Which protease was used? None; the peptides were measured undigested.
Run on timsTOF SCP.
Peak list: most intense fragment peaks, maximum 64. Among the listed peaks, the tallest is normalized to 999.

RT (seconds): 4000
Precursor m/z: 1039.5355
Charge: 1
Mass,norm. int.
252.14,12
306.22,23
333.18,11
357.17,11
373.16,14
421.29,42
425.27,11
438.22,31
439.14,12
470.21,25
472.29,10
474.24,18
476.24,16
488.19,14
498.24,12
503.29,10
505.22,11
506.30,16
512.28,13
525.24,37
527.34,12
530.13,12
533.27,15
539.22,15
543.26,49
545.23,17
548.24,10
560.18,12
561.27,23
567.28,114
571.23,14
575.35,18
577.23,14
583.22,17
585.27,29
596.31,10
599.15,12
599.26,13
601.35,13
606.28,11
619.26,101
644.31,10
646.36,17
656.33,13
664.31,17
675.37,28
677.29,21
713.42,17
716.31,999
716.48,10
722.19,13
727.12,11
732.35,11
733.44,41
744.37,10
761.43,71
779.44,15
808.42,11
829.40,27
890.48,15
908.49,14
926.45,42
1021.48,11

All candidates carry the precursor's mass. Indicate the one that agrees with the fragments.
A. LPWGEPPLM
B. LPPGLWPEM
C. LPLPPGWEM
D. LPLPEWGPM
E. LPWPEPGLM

C.

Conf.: 0.99
Matched peaks: 619.26 is y5, 716.31 is y6, 829.40 is y7, 926.45 is y8, 421.29 is b4, 575.35 is b6, 761.43 is b7, 890.48 is b8, 733.44 is a7, 252.14 is int(PPG), 438.22 is int(PPGW), 470.21 is int(PGWE)